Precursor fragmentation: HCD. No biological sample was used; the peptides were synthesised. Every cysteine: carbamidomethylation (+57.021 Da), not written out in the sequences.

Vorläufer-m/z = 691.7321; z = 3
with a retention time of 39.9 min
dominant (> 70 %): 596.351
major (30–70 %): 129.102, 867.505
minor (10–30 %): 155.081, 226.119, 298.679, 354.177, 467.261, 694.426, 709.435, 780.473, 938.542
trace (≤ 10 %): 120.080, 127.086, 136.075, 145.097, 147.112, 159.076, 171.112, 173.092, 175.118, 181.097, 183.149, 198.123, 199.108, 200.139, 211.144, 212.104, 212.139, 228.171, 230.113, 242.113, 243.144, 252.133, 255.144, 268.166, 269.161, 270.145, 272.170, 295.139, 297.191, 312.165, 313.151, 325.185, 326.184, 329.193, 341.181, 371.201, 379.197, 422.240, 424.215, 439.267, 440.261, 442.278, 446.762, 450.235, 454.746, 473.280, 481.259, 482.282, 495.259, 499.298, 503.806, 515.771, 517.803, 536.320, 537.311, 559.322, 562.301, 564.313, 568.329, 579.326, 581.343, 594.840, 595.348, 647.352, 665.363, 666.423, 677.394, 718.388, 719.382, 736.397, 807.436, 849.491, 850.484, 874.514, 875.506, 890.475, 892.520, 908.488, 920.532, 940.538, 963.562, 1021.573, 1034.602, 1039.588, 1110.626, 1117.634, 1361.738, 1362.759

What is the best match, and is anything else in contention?
KVPGAQLPTAATASALPGLGPR
How sure: 99%

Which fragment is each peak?
175.118 [y1]; 272.170 [y2]; 329.193 [y3]; 442.278 [y4]; 499.298 [y5]; 596.351 [y6]; 298.679 [y6^2]; 709.435 [y7]; 780.473 [y8]; 867.505 [y9]; 938.542 [y10]; 1039.588 [y11]; 1110.626 [y12]; 228.171 [b2]; 581.343 [b6]; 694.426 [b7]; 892.520 [b9]; 446.762 [b9^2]; 963.562 [b10]; 482.282 [b10^2]; 1034.602 [b11]; 517.803 [b11^2]; 568.329 [b12^2]; 255.144 [y2-NH3]; 312.165 [y3-NH3]; 579.326 [y6-NH3]; 849.491 [y9-H2O]; 850.484 [y9-NH3]; 920.532 [y10-H2O]; 1021.573 [y11-H2O]; 1361.738 [y15-H2O]; 211.144 [b2-NH3]; 564.313 [b6-NH3]; 677.394 [b7-NH3]; 874.514 [b9-H2O]; 875.506 [b9-NH3]; 473.280 [b10-H2O^2]; 1117.634 [b12-H2O]; 559.322 [b12-H2O^2]; 594.840 [b13-H2O^2]; 127.086 [int(PG-CO)]; 145.097 [int(TA-CO)]; 155.081 [int(PG)]; 159.076 [int(AS)]; 171.112 [int(GL)]; 173.092 [int(TA)]; 181.097 [int(PT-H2O)]; 199.108 [int(PT)]; 212.104 [int(ASA-H2O)]; 226.119 [int(PGA)]; 230.113 [int(ASA)]; 252.133 [int(PTA-H2O)]; 268.166 [int(LPG)]; 270.145 [int(PTA)]; 325.185 [int(VPGA)]; 341.181 [int(PTAA)]; 354.177 [int(PGAQ)]; 422.240 [int(PGLGP)]; 467.261 [int(PGAQL)]

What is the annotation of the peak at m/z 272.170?
The peak at m/z 272.170 is y2: the last 2 residues (PR), charge 1+.

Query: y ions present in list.
y1, y2, y3, y4, y5, y6, y7, y8, y9, y10, y11 and y12.

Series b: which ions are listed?
b2, b6, b7, b9, b10, b11 and b12.